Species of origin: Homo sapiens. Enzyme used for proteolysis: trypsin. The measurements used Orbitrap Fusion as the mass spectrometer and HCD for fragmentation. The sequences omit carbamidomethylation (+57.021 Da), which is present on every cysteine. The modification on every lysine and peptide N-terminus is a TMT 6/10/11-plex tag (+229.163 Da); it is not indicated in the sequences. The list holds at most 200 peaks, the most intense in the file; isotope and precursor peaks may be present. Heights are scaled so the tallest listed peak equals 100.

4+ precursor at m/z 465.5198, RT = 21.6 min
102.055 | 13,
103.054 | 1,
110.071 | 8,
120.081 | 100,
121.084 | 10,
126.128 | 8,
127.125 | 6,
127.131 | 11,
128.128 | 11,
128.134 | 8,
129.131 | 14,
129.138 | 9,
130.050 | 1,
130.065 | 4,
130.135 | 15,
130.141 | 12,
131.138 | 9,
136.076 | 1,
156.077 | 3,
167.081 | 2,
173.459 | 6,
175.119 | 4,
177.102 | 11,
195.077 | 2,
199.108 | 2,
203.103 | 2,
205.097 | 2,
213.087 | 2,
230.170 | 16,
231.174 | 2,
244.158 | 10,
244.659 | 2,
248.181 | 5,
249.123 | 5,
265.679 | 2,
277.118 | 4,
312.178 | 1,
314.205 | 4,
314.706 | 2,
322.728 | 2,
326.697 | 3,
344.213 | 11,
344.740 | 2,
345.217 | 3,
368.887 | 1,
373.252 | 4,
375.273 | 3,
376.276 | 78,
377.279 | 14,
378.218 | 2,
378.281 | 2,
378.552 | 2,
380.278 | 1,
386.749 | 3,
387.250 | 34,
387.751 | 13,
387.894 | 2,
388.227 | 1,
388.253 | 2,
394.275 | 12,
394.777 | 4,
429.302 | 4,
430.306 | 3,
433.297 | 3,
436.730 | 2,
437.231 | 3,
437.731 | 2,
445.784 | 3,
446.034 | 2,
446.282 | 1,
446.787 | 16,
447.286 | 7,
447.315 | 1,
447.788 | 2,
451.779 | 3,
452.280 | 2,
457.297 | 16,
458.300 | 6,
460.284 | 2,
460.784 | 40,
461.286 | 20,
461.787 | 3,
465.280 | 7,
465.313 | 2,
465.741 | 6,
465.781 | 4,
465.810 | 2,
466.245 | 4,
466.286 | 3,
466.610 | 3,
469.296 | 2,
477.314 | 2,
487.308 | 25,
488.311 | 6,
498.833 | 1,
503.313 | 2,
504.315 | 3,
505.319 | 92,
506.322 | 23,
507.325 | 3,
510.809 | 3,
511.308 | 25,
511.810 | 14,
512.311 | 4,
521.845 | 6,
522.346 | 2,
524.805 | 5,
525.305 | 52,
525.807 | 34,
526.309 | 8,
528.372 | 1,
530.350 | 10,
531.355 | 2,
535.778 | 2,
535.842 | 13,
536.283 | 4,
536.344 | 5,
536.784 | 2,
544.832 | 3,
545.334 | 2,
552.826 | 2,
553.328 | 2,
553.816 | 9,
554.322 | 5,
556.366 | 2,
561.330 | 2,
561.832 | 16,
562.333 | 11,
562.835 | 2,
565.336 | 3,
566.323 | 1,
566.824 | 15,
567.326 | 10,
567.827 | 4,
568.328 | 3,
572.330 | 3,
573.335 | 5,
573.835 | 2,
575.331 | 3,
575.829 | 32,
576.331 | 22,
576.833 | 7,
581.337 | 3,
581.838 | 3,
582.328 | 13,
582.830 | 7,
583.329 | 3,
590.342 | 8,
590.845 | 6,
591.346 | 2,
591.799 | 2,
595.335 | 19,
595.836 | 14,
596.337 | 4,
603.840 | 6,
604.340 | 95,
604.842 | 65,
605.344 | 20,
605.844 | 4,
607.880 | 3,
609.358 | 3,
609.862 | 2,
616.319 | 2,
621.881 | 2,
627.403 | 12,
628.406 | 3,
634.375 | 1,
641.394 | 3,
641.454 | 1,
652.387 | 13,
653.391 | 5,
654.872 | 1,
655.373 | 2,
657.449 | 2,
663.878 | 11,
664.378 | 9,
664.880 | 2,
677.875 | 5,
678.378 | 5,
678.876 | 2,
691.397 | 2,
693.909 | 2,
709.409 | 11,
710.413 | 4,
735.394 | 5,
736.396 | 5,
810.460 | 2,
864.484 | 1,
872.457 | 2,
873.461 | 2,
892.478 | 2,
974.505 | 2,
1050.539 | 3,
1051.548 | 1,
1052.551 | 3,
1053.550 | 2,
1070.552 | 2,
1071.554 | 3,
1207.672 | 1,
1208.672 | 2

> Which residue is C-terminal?
Residue: lysine (K).

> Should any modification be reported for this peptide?
No, there is none to report.

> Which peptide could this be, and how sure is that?
#1 KGEFETGFEK 99%

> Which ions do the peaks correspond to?
120.081 is imm. F, 604.340 is b7++, 505.319 is y2, 376.276 is y1, 604.842 is b7++ isotope, 525.305 is b5++, 460.784 is b4++, 525.807 is b5++ isotope, 387.250 is b3++, 575.829 is b6++, 487.308 is y2-H2O, 506.322 is y2 isotope, 576.331 is b6++ isotope, 461.286 is b4++ isotope, 605.344 is b7++ 2nd isotope, 595.335 is b7-H2O++, 230.170 is cleaved tag, 566.824 is b6-H2O++, 130.135 is tag reporter, 129.131 is tag reporter, 377.279 is y1 isotope, 595.836 is b7-H2O++ isotope, 652.387 is y3, 387.751 is b3++ isotope, 102.055 is imm. E, 130.141 is tag reporter, 177.102 is int. GF-CO, 709.409 is y4, 128.128 is tag reporter, 127.131 is tag reporter, 244.158 is y2-H2O++, 121.084 is imm. F isotope, 567.326 is b6-H2O++ isotope, 129.138 is tag reporter, 131.138 is tag reporter, 526.309 is b5++ 2nd isotope, 126.128 is tag reporter, 128.134 is tag reporter, 576.833 is b6++ 2nd isotope, 488.311 is y2-H2O isotope, 127.125 is tag reporter, 677.875 is b8++, 678.378 is b8++ isotope, 249.123 is int. EF-CO, 653.391 is y3 isotope, 605.844 is b7++ 3rd isotope, 596.337 is b7-H2O++ 2nd isotope, 710.413 is y4 isotope, 567.827 is b6-H2O++ 2nd isotope, 277.118 is int. EF, 461.787 is b4++ 2nd isotope, 507.325 is y2 2nd isotope, 451.779 is b4-H2O++, 326.697 is y3++, 568.328 is b6-H2O++ 3rd isotope, 388.253 is b3++ 2nd isotope, 205.097 is int. GF, 810.460 is y5, 244.659 is y2-H2O++ isotope, 322.728 is b2++, 678.876 is b8++ 2nd isotope, 231.174 is cleaved tag isotope, 1208.672 is b7 isotope, 452.280 is b4-H2O++ isotope, 691.397 is y4-H2O, 378.281 is y1 2nd isotope, 634.375 is y3-H2O, 1207.672 is b7
Probable second peptide in the scan: NLVTEPTHYFIHR, charge 4, m/z 464.76; its peaks: 175.119 is y1, 312.178 is y2, 457.297 is b2, 556.366 is b3, 572.330 is y4, 735.394 is y5, 872.457 is y6, 1070.552 is y8